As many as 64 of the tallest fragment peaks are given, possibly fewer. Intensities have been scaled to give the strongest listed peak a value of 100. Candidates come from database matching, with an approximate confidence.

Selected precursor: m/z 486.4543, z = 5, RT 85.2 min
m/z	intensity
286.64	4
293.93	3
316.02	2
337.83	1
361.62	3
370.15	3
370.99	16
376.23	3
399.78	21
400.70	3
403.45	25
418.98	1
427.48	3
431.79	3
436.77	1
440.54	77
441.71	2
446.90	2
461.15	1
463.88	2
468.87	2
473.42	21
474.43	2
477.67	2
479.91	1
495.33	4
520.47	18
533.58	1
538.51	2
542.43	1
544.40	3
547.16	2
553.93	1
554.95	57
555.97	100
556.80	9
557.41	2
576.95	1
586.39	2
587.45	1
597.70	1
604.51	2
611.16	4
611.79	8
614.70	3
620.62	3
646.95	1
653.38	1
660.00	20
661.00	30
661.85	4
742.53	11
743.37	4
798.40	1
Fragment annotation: 399.78 -> y6++, 403.45 -> b9+++, 440.54 -> y10+++, 473.42 -> y7++, 520.47 -> b7++, 554.95 -> y8++, 555.97 -> b8++, 604.51 -> b9++, 611.79 -> y9++, 660.00 -> y10++, 661.00 -> b10++, 742.53 -> b11++
Peptide: NK[TMT6plex]DHPAFAPLYFPM[Oxidation]ELHR (confidence 99%)
PTMs: a TMT 6/10/11-plex tag on K2 and oxidation on M14
Molecular formula: C110[13C]4H167N28[15N]O28S
Precursor error: -0.4 ppm
Explained intensity: 78%
From protein: Heme oxygenase 2 (HMOX2, P30519)
Species: Homo sapiens

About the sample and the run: This one is from Homo sapiens. Recorded for this sample: strain: SH-SY5Y; material: cell lysate; extract: streptavidin enrichment of probe-labelled proteins. Cleavage enzyme: trypsin. Run on Orbitrap Fusion Lumos, fragmented with CID. Expect fragment mass errors of up to 0.5 m/z.